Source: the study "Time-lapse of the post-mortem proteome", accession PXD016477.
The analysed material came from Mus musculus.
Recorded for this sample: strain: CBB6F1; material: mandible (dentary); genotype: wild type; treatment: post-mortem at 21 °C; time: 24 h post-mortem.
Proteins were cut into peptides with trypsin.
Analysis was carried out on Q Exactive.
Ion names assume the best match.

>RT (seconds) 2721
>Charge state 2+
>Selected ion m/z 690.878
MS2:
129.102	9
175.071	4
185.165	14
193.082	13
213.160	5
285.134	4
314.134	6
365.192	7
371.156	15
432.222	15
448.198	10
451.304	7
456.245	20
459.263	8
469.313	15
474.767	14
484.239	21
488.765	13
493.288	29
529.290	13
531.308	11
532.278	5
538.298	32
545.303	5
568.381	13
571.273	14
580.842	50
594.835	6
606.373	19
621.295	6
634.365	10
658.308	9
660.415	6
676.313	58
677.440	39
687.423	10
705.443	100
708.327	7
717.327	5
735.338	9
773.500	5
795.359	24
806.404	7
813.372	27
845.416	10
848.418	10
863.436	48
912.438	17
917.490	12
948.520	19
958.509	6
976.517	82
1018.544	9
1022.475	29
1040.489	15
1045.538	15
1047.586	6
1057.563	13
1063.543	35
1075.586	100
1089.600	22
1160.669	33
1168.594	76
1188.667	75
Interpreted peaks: [(193.082, "y2"), (676.313, "y7"), (813.372, "y8"), (912.438, "y9"), (1040.489, "y10"), (1168.594, "y11"), (213.160, "b2"), (469.313, "b4"), (568.381, "b5"), (705.443, "b6"), (459.263, "b8++"), (1075.586, "b10"), (538.298, "b10++"), (1188.667, "b11"), (594.835, "b11++"), (175.071, "y2-H2O"), (658.308, "y7-H2O"), (795.359, "y8-H2O"), (451.304, "b4-H2O"), (687.423, "b6-H2O"), (529.290, "b10-H2O++"), (185.165, "a2"), (677.440, "a6"), (1047.586, "a10"), (1160.669, "a11"), (314.134, "int PDT"), (365.192, "int QVH"), (371.156, "int PDTG"), (484.239, "int PDTGI"), (493.288, "int KQVH"), (571.273, "int PDTGIS")]
Best candidate: VLKQVHPDTGISS (99%)
Modifications: none | Molecular formula: C60H101N17O20 | Theoretical neutral mass: 1379.7409 Da | Order not shown by the fragments: V1-L2, P7-D8, T9-G10